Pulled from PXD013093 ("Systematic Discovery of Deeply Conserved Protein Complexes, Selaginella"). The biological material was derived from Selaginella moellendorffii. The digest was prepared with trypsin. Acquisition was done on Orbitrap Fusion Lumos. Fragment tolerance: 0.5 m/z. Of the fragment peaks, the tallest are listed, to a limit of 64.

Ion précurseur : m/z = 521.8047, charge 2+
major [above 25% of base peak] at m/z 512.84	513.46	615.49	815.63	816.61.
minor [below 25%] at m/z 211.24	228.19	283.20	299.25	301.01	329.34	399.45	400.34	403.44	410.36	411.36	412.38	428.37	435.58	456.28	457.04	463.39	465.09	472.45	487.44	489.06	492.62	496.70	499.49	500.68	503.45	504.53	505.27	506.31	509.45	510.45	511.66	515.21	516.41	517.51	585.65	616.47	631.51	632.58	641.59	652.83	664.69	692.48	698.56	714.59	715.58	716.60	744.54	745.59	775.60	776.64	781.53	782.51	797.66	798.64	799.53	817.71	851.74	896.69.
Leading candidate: LNTVVNNIR
Conf.: 0.99
Could also be: none
Formula: C44H79N15O14; Precursor mass error: +1.7 ppm; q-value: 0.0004; Order taken from the database: L1-N2, N7-R9
Peaks accounted for: b2-NH3 = 211.24, b2 = 228.19, b3 = 329.34, b4-H2O = 410.36, b4 = 428.37, b5-H2O = 509.45, p-H2O 2+ = 512.84, y4 = 516.41, y4 isotope = 517.51, y5 = 615.49, y5 isotope = 616.47, b6 = 641.59, y6 = 714.59, y6 isotope = 715.58, y7-H2O = 797.66, y7-NH3 = 798.64, y7 = 815.63, y7 isotope = 816.61